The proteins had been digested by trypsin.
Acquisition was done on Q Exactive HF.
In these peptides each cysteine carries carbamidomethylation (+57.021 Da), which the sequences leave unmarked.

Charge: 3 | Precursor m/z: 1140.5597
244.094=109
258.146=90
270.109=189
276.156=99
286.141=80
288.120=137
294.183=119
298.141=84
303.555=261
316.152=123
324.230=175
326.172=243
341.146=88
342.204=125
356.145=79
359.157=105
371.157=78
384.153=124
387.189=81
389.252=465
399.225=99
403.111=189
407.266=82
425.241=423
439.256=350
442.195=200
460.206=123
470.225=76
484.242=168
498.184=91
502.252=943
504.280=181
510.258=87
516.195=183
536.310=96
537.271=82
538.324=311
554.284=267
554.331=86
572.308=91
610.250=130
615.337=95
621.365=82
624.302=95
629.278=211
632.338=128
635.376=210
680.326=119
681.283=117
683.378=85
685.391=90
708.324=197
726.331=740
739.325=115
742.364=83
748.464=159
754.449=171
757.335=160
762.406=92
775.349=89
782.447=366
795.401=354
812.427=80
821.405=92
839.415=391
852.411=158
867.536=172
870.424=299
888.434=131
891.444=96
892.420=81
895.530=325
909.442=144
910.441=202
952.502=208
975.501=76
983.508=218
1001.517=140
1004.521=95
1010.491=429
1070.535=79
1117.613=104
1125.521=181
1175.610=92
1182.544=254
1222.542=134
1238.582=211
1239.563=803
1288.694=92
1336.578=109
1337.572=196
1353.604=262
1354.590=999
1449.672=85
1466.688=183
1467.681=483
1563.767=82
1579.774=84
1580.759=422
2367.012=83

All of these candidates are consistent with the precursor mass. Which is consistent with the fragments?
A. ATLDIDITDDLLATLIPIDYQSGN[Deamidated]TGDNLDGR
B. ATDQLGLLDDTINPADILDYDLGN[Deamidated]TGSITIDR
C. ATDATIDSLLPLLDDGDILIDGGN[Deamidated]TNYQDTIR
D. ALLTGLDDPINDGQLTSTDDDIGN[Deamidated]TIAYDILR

C, namely ATDATIDSLLPLLDDGDILIDGGN[Deamidated]TNYQDTIR. The b and y ion matches total 0 for A, 2 for B, 18 for C and 0 for D.

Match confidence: 99%
Identified fragments: y3 = 389.252, y4 = 504.280, y5 = 632.338, y6 = 795.401, y7 = 909.442, y8 = 1010.491, y9 = 1125.521, y10 = 1182.544, y11 = 1239.563, y12 = 1354.590, y13 = 1467.681, y14 = 1580.759, b3 = 288.120, b4 = 359.157, b5 = 460.206, b8 = 775.349, b9 = 888.434, b10 = 1001.517, y7-NH3 = 892.420, y11-NH3 = 1222.542, y12-H2O = 1336.578, y12-NH3 = 1337.572, y13-H2O = 1449.672, b3-H2O = 270.109, b4-H2O = 341.146, b5-H2O = 442.195, b8-H2O = 757.335, b9-H2O = 870.424, b10-H2O = 983.508, int GDI = 286.141, int IDS-H2O = 298.141, int IDS = 316.152, int LLP = 324.230, int LLD = 342.204, int GDIL = 399.225, int DDGD = 403.111, int PLLD = 439.256, int PLLDD = 554.284